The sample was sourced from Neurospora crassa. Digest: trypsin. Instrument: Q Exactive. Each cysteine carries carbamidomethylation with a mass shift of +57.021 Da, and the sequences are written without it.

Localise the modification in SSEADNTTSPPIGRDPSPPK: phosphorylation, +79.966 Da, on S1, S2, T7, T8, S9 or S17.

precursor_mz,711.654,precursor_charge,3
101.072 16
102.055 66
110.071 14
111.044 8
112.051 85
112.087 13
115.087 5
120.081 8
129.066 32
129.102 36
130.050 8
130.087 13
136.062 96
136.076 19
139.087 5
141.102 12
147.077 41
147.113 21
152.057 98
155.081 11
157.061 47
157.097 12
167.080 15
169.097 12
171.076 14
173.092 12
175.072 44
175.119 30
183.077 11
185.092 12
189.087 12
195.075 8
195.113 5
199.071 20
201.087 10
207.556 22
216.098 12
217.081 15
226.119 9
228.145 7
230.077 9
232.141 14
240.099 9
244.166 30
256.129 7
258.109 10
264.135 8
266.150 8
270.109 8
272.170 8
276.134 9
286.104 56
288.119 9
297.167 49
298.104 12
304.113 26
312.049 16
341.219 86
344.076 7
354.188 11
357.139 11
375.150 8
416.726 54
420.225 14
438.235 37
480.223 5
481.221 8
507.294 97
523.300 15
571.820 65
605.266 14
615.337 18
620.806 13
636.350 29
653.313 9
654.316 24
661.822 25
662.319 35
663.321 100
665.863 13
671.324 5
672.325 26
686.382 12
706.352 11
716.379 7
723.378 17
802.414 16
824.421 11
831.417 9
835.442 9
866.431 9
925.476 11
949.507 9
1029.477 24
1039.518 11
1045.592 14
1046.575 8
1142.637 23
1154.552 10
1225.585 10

With the modification on S17 there is a fit to y5 at 605.266 and y11^2 at 620.806; with it on S9 there is not. The site that agrees with y5 at 605.266 and y11^2 at 620.806 is S17 and not T8. Take y5 at 605.266 and y11^2 at 620.806: this evidence fits S17 and not T7. The site turns out to be S17: SSEADNTTSPPIGRDPS(+79.97)PPK.

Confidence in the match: 0.99
Ion assignments:
102.055: Imm-E
112.087: Imm-R-NH3
129.102: y1-H2O
130.087: y1-NH3
147.077: a2
147.113: y1
157.061: b2-H2O
175.072: b2
244.166: y2
270.109: internal-SEA-H2O
286.104: b3-H2O
288.119: internal-SEA
304.113: b3
341.219: y3
357.139: b4-H2O
375.150: b4
507.294: y5-H3PO4
523.300: y10-H3PO4^2
571.820: y11-H3PO4^2
605.266: y5
615.337: y12-H3PO4^2
620.806: y11^2
636.350: internal-PPIGRD
665.863: y13-H3PO4^2
716.379: y14-H3PO4^2
835.442: y8-H3PO4
866.431: y17-H3PO4^2
1029.477: y9-NH3
1045.592: y10-H3PO4
1142.637: y11-H3PO4